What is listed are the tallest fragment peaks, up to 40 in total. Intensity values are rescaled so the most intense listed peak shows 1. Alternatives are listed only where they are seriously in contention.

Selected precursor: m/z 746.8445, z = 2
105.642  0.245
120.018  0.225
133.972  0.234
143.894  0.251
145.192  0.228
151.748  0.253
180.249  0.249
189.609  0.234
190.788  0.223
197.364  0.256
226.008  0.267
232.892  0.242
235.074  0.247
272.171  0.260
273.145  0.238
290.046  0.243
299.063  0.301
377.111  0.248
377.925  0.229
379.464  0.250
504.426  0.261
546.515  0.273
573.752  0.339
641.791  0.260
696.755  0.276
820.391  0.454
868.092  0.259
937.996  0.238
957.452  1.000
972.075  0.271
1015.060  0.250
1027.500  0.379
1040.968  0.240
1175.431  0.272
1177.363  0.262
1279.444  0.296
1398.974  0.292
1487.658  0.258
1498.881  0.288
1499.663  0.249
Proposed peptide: SM(ox)STIHYNSHATK (0.90)
PTMs: oxidation on M2
Calculated mass: 1491.6776 Da
Intensity explained: 15%
Backbone bonds with an ion: 3 of 12
Precursor neutral mass: 1491.674 Da
Residues whose order the peaks leave open: S1-M2, S3-I5, Y7-K13
Assignments: 820.39 y7+ | 957.45 y8+ | 235.07 b2+

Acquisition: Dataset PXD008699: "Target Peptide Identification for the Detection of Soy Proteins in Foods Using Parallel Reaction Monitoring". The sample comes from Glycine max. Recorded for this sample: material: seed (soy ingredient); extract: Tris-HCl urea DTT PVPP buffer, tryptic digest. Cleavage enzyme: trypsin. The instrument was Q Exactive, and the fragmentation method was HCD.